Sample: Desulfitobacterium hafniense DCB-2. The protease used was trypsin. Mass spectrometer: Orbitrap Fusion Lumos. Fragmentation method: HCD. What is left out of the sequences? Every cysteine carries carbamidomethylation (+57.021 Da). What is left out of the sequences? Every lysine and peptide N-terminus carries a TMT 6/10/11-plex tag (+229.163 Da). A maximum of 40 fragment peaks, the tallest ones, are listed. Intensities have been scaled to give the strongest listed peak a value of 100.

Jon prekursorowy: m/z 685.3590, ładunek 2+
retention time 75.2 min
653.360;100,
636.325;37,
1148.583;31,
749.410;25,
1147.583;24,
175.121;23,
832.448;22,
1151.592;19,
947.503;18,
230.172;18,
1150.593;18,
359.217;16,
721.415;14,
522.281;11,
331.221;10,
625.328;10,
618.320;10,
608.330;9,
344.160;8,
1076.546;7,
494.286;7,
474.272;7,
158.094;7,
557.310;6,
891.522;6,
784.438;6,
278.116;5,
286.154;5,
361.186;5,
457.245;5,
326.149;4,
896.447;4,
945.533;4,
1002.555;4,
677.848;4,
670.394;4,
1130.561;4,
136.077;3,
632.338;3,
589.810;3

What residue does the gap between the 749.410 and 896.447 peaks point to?
Delta = 147.037; match: methionine (M) with oxidation (residue mass 147.035).

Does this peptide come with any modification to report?
Yes, report oxidation on M5.

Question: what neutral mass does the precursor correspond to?
The m/z less the proton mass (1.00728), all multiplied by 2, is 1368.703 Da.

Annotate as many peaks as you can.
ion	m/z
y1+ +R	175.121
y3+ +GE	361.186
y4+ +I	474.272
b1+ +E	359.217
b2+ +Y	522.281
b3+ +N	636.325
b4+ +L	749.410
b5+ +M[Oxidation]	896.447
y1-NH3+	158.094
y2-H2O+	286.154
y3-NH3+	344.160
y4-NH3+	457.245
y5-CH4SO+	557.310
y6-CH4SO+	670.394
y7-CH4SO+	784.438
y8-CH4SO+	947.503
b3-H2O+	618.320
b5-CH4SO+	832.448
b6-CH4SO+	945.533
b7-CH4SO+	1002.555
a1+	331.221
a2+	494.286
a3+	608.330
a4+	721.415
precursor-CH4SO++	653.360
immonium Y	136.077
whole tag	230.172

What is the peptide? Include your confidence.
{"EYNLM[Oxidation]IGER": "99%"}